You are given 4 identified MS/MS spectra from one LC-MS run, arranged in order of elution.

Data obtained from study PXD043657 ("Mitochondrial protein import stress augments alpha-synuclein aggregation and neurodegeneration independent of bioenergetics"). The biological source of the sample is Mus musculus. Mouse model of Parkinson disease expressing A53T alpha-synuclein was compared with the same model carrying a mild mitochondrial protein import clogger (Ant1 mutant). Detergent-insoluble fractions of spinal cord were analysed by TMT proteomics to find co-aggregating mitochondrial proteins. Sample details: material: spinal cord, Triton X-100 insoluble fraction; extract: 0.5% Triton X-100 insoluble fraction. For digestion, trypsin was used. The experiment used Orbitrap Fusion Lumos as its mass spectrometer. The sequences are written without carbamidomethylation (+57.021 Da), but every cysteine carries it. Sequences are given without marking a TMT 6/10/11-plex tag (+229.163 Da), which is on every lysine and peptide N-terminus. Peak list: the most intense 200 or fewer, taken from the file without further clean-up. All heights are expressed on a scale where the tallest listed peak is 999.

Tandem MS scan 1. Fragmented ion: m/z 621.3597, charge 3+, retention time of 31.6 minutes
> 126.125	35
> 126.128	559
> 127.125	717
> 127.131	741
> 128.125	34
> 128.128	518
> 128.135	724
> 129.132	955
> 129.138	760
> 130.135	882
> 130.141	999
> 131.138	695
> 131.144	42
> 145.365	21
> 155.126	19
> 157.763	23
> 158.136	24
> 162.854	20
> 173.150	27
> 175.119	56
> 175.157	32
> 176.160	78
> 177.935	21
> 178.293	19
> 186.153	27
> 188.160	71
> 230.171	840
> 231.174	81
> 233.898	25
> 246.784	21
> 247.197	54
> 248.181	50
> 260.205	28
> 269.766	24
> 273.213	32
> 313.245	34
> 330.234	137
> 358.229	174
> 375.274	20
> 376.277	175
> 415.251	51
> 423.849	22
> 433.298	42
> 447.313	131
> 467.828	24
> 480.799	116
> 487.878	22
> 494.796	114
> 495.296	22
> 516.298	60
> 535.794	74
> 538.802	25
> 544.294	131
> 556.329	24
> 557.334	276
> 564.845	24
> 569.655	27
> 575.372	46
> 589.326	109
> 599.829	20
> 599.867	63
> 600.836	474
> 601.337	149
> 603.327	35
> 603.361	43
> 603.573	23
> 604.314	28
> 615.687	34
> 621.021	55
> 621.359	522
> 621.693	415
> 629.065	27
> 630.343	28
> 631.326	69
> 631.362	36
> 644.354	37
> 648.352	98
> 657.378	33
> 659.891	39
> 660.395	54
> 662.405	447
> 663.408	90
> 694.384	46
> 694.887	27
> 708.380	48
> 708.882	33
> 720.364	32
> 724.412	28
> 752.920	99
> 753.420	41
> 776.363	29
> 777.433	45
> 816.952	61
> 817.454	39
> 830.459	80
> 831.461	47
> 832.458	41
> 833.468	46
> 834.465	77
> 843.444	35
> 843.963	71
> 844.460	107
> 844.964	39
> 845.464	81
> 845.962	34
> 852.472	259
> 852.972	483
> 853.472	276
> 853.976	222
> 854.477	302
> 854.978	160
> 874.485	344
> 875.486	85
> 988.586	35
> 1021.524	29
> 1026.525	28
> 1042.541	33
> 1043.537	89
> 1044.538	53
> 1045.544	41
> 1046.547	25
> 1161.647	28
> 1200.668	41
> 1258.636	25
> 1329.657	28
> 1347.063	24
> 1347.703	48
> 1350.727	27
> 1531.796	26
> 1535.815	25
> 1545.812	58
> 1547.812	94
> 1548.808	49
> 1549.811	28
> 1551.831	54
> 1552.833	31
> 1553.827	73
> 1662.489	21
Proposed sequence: QGESKPDSQAK
Estimated probability: 99%
Monoisotopic mass: 1861.0514 Da
Error: +3.2 ppm
Measured neutral mass: 1861.057 Da
Explained peaks: 130.141: reporter ion; 129.132: reporter ion; 130.135: reporter ion; 230.171: tag ion; 129.138: reporter ion; 127.131: reporter ion; 128.135: reporter ion; 127.125: reporter ion; 131.138: reporter ion; 126.128: reporter ion; 621.359: precursor^3+; 128.128: reporter ion; 600.836: b7^2+; 662.405: y4; 621.693: precursor^3+ iso1; 874.485: y6; 376.277: y1; 358.229: b1; 601.337: b7^2+ iso1; 330.234: a1; 544.294: b3; 447.313: y2; 494.796: b5^2+; 752.920: y10^2+; 663.408: y4 iso1; 875.486: y6 iso1; 231.174: tag ion iso1; 631.326: b4; 516.298: a3; 660.395: y8^2+ iso1; 415.251: b2; 708.380: b9^2+; 575.372: y3; 777.433: y5; 131.144: reporter ion; 753.420: y10^2+ iso1; 1200.668: b7; 659.891: y8^2+; 644.354: b8^2+; 631.362: int. GESK; 988.586: b5; 126.125: reporter ion; 603.327: a4; 615.687: precursor-17^3+; 128.125: reporter ion; 657.378: int. SKPD; 708.882: b9^2+ iso1; 724.412: y9^2+; 495.296: b5^2+ iso1

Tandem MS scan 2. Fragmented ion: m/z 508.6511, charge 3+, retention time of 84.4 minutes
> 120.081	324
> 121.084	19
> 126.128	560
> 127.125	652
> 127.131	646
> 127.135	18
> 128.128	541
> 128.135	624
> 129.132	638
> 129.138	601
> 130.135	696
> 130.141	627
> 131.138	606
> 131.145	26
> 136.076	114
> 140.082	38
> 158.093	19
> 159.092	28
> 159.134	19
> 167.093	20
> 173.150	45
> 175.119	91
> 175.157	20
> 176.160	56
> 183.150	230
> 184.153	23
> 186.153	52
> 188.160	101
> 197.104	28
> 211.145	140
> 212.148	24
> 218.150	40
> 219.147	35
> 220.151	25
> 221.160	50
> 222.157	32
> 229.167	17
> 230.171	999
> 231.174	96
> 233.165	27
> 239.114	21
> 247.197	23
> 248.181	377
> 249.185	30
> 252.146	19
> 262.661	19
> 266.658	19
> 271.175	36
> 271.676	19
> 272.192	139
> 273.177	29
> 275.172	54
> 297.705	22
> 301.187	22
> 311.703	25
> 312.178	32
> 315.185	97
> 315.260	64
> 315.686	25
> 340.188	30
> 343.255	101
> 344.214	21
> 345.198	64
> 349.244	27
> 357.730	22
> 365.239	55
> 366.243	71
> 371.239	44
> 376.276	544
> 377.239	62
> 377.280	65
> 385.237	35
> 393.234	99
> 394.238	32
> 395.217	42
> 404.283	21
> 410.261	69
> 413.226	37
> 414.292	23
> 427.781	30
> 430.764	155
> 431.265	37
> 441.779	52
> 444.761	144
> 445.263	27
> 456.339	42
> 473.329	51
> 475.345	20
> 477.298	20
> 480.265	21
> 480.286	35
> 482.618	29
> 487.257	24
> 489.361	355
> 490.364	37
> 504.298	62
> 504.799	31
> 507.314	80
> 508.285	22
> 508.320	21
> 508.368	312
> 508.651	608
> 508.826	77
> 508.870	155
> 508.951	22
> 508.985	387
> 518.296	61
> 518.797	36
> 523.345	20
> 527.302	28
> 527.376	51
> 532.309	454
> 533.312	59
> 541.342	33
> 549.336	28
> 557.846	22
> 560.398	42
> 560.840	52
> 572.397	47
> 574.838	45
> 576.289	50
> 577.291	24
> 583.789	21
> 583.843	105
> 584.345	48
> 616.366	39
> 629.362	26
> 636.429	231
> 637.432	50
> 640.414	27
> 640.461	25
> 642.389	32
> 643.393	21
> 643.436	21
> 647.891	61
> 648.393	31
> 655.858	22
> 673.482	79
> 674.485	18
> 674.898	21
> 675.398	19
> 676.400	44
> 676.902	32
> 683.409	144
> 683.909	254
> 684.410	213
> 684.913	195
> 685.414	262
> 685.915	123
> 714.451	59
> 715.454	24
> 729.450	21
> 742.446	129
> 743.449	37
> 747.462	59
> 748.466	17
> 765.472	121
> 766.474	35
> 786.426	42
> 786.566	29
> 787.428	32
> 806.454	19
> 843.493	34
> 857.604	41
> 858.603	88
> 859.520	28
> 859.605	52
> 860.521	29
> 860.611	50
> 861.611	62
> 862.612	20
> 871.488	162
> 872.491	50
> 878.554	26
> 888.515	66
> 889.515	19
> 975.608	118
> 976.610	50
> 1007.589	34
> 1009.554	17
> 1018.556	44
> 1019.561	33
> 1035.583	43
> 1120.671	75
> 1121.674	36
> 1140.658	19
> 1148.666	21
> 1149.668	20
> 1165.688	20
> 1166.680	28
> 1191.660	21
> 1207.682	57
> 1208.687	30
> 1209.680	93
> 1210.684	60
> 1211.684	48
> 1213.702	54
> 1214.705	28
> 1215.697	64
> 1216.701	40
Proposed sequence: YRPLEFLK
Estimated probability: 99%
Monoisotopic mass: 1522.9277 Da
Error: +2.5 ppm
Measured neutral mass: 1522.931 Da
Explained peaks: 230.171: tag ion; 130.135: reporter ion; 127.125: reporter ion; 127.131: reporter ion; 129.132: reporter ion; 130.141: reporter ion; 128.135: reporter ion; 508.651: precursor^3+; 131.138: reporter ion; 129.138: reporter ion; 126.128: reporter ion; 376.276: y1; 128.128: reporter ion; 532.309: b2-17; 489.361: y2; 120.081: immonium F; 636.429: y3; 871.488: b5-17; 444.761: b5^2+; 742.446: b4-17; 765.472: y4; 975.608: y6; 136.076: immonium Y; 393.234: b1; 315.185: b3-17^2+; 231.174: tag ion iso1; 1120.671: a7; 888.515: b5; 377.280: y1 iso1; 518.296: b6^2+; 533.312: b2-17 iso1; 747.462: y4-18; 365.239: a1; 275.172: b2^2+; 976.610: y6 iso1; 872.491: b5-17 iso1; 637.432: y3 iso1; 574.838: b7^2+; 1018.556: b6-17; 371.239: b4-18^2+; 1035.583: b6; 743.449: b4-17 iso1; 490.364: y2 iso1; 1121.674: a7 iso1; 518.797: b6^2+ iso1; 766.474: y4 iso1; 1007.589: a6; 1019.561: b6-17 iso1; 394.238: b1 iso1; 340.188: int. PLE; 860.521: a5; 549.336: b2; 445.263: b5^2+ iso1; 131.145: reporter ion; 629.362: b3-17; 878.554: y5; 315.686: b3-17^2+ iso1; 487.257: int. PLEF; 557.846: y7-17^2+; 1148.666: b7; 1149.668: b7 iso1; 266.658: b2-17^2+; 889.515: b5 iso1; 121.084: immonium F iso1; 127.135: reporter ion; 748.466: y4-18 iso1

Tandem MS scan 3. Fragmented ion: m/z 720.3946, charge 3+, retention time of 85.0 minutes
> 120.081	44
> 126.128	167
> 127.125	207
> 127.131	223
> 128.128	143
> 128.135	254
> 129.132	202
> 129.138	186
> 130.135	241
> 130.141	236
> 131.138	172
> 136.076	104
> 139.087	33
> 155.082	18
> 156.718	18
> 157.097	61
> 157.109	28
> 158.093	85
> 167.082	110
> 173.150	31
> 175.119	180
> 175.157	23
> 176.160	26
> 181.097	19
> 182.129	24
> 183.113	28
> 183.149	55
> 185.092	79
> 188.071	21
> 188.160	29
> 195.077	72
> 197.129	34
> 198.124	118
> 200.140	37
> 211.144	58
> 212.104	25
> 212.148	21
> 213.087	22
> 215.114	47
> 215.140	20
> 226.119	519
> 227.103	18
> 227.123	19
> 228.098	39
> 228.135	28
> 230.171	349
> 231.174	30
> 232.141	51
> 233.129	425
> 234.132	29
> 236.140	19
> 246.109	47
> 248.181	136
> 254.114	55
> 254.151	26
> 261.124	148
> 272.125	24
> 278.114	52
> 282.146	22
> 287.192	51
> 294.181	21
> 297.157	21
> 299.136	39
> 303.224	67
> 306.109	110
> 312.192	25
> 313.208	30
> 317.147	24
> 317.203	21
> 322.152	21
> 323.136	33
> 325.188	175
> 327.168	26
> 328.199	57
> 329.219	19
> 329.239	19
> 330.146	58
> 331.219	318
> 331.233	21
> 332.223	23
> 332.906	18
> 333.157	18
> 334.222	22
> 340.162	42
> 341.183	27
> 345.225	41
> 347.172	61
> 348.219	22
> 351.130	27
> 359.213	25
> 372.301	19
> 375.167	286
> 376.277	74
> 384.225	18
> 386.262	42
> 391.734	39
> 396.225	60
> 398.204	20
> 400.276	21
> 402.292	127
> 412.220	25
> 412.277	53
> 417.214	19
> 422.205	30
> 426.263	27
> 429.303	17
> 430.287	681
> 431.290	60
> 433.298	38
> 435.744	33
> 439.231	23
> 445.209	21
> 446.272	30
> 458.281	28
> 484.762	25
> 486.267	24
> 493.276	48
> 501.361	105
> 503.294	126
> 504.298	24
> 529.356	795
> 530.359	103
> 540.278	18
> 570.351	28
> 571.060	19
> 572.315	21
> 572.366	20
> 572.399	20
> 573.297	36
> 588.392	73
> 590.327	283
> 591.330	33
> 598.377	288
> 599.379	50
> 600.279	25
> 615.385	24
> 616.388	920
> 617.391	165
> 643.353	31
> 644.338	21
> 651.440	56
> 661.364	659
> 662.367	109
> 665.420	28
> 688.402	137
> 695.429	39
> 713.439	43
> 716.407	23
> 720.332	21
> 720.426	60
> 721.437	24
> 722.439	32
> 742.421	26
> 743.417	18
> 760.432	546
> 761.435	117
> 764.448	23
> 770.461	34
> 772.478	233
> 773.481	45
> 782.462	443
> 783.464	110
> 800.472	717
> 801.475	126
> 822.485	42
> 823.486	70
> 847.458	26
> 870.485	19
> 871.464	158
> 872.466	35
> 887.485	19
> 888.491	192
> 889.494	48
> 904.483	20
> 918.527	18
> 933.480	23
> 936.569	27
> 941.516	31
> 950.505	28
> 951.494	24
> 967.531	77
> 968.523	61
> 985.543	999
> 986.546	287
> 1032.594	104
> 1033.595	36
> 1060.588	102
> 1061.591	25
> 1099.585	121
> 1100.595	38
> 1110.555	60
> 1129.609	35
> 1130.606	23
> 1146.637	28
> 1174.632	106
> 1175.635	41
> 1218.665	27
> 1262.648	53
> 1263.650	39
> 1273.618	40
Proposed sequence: TVVSPSPYNPQVASGTLGR
Estimated probability: 99%
Monoisotopic mass: 2158.1585 Da
Error: +1.6 ppm
Measured neutral mass: 2158.162 Da
Explained peaks: 985.543: y10; 616.388: b4; 529.356: b3; 800.472: b6; 430.287: b2; 661.364: y7; 760.432: y8; 226.119: int. PQ; 782.462: b6-18; 233.129: int. PY-28; 230.171: tag ion; 331.219: b1; 598.377: b4-18; 986.546: y10 iso1; 375.167: int. PYN; 590.327: y6; 128.135: reporter ion; 130.135: reporter ion; 130.141: reporter ion; 772.478: a6; 127.131: reporter ion; 127.125: reporter ion; 129.132: reporter ion; 888.491: y9; 129.138: reporter ion; 175.119: y1; 325.188: int. PQV; 131.138: reporter ion; 126.128: reporter ion; 617.391: b4 iso1; 871.464: y9-17; 261.124: int. PY; 128.128: reporter ion; 402.292: a2; 801.475: b6 iso1; 503.294: y5; 1099.585: y11; 198.124: int. PQ-28; 761.435: y8 iso1; 167.082: int. SP-18; 783.464: b6-18 iso1; 662.367: y7 iso1; 1174.632: b9; 501.361: a3; 1032.594: a8; 136.076: immonium Y; 530.359: b3 iso1; 1060.588: b8; 158.093: y1-17; 185.092: int. SP; 967.531: y10-18; 588.392: a4; 303.224: a1; 157.097: int. SP-28; 396.225: int. PQVA; 431.290: b2 iso1; 328.199: y3-17; 254.114: int. SPS-18; 412.277: b2-18; 1262.648: y12; 278.114: int. YN; 232.141: y2; 599.379: b4-18 iso1; 889.494: y9 iso1; 493.276: y10^2+; 246.109: int. SGT; 215.114: y2-17; 773.481: a6 iso1; 713.439: b5; 340.162: int. NPQ; 345.225: y3; 1175.635: b9 iso1; 695.429: b5-18; 228.098: int. SGT-18; 1263.650: y12 iso1; 1100.595: y11 iso1; 200.140: int. QV-28; 573.297: y6-17; 1033.595: a8 iso1; 872.466: y9-17 iso1; 197.129: int. TL-18; 591.330: y6 iso1; 435.744: y9-18^2+; 643.353: y7-18; 446.272: y4; 231.174: tag ion iso1; 234.132: int. PY-28 iso1; 1146.637: a9; 157.109: y1-18; 228.135: int. QV; 742.421: y8-18; 600.279: int. PYNPQ; 212.104: int. NP; 484.762: y10-17^2+; 1061.591: b8 iso1; 486.267: y5-17; 504.298: y5 iso1; 272.125: int. SPS; 317.147: int. ASGT; 332.223: b1 iso1; 439.231: int. NPQV; 282.146: int. PSP; 644.338: y7-17; 445.209: int. PSPY; 572.315: y6-18; 215.140: int. TL; 870.485: y9-18; 227.123: int. PQ iso1; 540.278: int. PQVASG

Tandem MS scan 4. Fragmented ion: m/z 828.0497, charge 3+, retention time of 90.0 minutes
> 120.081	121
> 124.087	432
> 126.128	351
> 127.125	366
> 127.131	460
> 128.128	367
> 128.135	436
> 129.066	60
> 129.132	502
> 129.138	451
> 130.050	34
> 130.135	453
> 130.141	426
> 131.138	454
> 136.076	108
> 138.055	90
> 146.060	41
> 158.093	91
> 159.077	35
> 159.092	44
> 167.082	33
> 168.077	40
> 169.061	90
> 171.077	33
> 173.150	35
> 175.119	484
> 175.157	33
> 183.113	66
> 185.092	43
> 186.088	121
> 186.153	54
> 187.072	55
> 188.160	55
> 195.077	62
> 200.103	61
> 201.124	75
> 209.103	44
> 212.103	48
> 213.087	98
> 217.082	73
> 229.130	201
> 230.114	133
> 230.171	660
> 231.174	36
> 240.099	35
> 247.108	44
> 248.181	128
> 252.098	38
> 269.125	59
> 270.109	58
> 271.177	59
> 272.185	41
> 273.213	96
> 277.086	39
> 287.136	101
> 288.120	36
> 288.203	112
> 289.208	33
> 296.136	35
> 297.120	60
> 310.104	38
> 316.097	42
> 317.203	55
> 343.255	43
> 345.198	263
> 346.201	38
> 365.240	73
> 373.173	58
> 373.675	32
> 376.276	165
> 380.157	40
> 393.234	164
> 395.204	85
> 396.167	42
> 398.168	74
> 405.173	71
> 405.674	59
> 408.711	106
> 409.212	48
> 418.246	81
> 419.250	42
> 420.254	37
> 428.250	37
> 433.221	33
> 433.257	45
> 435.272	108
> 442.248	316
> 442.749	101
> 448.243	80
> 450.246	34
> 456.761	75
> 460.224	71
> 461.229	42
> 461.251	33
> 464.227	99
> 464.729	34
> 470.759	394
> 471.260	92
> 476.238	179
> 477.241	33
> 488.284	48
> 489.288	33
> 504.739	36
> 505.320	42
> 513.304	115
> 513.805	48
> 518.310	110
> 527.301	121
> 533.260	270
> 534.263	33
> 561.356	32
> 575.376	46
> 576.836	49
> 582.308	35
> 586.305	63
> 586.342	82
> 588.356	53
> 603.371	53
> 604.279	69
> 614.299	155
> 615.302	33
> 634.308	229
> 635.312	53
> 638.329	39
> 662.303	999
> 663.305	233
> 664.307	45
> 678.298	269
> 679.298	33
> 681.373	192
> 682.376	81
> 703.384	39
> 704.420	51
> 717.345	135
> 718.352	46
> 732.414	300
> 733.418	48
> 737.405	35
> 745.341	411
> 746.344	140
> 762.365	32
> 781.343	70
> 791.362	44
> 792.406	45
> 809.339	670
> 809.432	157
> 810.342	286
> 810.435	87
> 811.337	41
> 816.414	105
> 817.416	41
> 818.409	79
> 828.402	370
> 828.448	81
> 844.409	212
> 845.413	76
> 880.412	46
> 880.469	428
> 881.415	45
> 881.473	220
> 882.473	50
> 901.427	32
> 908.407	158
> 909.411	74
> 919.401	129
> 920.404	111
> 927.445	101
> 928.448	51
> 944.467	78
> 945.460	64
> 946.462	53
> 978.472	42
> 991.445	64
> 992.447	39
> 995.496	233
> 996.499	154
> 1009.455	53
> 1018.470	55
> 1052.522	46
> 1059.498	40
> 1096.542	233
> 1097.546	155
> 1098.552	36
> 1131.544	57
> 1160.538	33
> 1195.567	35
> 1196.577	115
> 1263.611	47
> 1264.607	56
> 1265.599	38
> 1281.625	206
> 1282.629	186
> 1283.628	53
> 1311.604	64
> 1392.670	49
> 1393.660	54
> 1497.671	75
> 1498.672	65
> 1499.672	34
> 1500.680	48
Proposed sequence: DMGEM(+15.99)VTQGQTDAQYM(+15.99)FLR
Estimated probability: 99%
Monoisotopic mass: 2481.1177 Da
Error: +3.8 ppm
Measured neutral mass: 2481.127 Da
Explained peaks: 662.303: b4; 809.339: b5; 230.171: tag ion; 129.132: reporter ion; 175.119: y1; 127.131: reporter ion; 131.138: reporter ion; 130.135: reporter ion; 129.138: reporter ion; 128.135: reporter ion; 880.469: y7-64; 130.141: reporter ion; 745.341: b5-64; 128.128: reporter ion; 127.125: reporter ion; 126.128: reporter ion; 810.342: b5 iso1; 533.260: b3; 345.198: b1; 995.496: y8-64; 1096.542: y9-64; 663.305: b4 iso1; 634.308: a4; 881.473: y7-64 iso1; 844.409: b6-64; 1281.625: y11-64; 681.373: y5-64; 1282.629: y11-64 iso1; 476.238: b2; 908.407: b6; 809.432: y6-64; 1097.546: y9-64 iso1; 996.499: y8-64 iso1; 746.344: b5-64 iso1; 120.081: immonium F; 288.203: y2; 518.310: y4-64; 435.272: y3; 136.076: immonium Y; 927.445: y7-17; 287.136: int. TQG; 464.227: y7-17^2+; 158.093: y1-17; 810.435: y6-64 iso1; 682.376: y5-64 iso1; 418.246: y3-17; 448.243: a2; 944.467: y7; 845.413: b6-64 iso1; 909.411: b6 iso1; 781.343: a5; 945.460: b7-64; 991.445: b7-18; 271.177: y2-17; 269.125: int. TQG-18; 270.109: int. TDA-18; 317.203: a1; 946.462: b7-64 iso1; 1009.455: b7; 1283.628: y11-64 iso2; 635.312: a4 iso1; 928.448: y7-17 iso1; 882.473: y7-64 iso2; 880.412: a6; 881.415: a6 iso1; 664.307: b4 iso2; 419.250: y3-17 iso1; 1059.498: y8; 992.447: b7-18 iso1; 346.201: b1 iso1; 1098.552: y9-64 iso2; 231.174: tag ion iso1; 288.120: int. TDA; 582.308: y4; 464.729: y7-17^2+ iso1; 1160.538: y9; 534.263: b3 iso1; 289.208: y2 iso1; 477.241: b2 iso1
Likely co-fragmented peptide: DDGSWEVIEGYR/2 at m/z 827.90, with 395.204: y3; 460.224: b2; 604.279: b4; 919.401: b6; 1018.470: b7